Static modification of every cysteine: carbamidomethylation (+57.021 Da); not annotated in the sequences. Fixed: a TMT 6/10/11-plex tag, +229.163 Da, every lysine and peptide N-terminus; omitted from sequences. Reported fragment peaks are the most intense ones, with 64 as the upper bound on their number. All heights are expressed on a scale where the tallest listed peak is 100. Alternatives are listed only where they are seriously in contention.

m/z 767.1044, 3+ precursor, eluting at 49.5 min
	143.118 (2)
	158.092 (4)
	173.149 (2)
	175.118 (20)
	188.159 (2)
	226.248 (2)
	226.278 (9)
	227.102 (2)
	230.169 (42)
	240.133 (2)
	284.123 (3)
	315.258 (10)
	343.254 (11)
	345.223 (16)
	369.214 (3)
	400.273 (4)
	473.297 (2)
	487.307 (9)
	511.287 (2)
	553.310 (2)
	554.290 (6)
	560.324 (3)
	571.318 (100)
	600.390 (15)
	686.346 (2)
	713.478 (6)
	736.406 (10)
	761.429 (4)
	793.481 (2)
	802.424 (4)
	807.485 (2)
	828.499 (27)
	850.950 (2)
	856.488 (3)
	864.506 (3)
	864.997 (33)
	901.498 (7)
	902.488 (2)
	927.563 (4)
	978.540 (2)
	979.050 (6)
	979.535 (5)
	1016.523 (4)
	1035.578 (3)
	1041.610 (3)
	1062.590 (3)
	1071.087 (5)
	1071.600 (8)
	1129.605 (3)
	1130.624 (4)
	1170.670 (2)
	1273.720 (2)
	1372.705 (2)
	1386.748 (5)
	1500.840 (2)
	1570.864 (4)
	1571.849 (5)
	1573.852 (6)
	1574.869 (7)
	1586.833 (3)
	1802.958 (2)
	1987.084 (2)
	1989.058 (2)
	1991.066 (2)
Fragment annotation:
175.118 → y1 +R
345.223 → y3 +GL
571.318 → y5 +PE
686.346 → y6 +D
1130.624 → y8 +SK
736.406 → y11++ +VNQ
1586.833 → y12 +D
343.254 → b1 +I
400.273 → b2 +G
487.307 → b3 +S
600.390 → b4 +L
713.478 → b5 +I
828.499 → b6 +D
927.563 → b7 +V
1041.610 → b8 +N
807.485 → b11++ +QSK
864.997 → b12++ +D
158.092 → y1-NH3
553.310 → y5-H2O
554.290 → y5-NH3
856.488 → b12-NH3++
315.258 → a1
761.429 → precursor-NH3+++
227.102 → internal-PE
284.123 → internal-PEG
560.324 → internal-SKD
230.169 → intact tag
What it could be:
1) IGSLIDVNQSKDPEGLR: very strong, 99%
PTMs: only the fixed ones
Elemental formula: C94[13C]8H173N25[15N]2O32
Calculated mass: 2298.2949 Da
Intensity explained: 74%
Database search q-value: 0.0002
Measured neutral mass: 2298.291 Da

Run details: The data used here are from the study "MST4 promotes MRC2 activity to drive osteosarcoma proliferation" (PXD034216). Taxonomy: Homo sapiens. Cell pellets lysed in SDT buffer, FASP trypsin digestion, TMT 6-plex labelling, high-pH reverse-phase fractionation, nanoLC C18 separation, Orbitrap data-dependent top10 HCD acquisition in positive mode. Recorded for this sample: strain: SaOS-2; material: osteosarcoma cells; tmt mix: MST4 overexpression and empty vector control, three replicates each. Peptides were generated by digestion with trypsin. The instrument in this experiment was Orbitrap Fusion; ions were fragmented by HCD.